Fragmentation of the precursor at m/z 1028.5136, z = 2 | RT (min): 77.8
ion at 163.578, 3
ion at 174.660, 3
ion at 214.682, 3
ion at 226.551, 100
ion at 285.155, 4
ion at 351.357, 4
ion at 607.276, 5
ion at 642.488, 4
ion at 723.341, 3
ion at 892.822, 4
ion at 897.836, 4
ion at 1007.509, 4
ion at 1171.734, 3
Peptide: AVNLDGSFFVTQAVANQM(+15.99)K
Match confidence: about even, 60%
Neutral mass: 2055.013 Da
Assignments:
ion at 163.578, 3 none
ion at 174.660, 3 none
ion at 214.682, 3 none
ion at 226.551, 100 none
ion at 285.155, 4 b3
ion at 351.357, 4 none
ion at 607.276, 5 y5
ion at 642.488, 4 none
ion at 723.341, 3 none
ion at 892.822, 4 none
ion at 897.836, 4 none
ion at 1007.509, 4 none
ion at 1171.734, 3 none

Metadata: The sample is from Fomitopsis pinicola. Digestion protease: trypsin. Acquired on Orbitrap Exploris 480.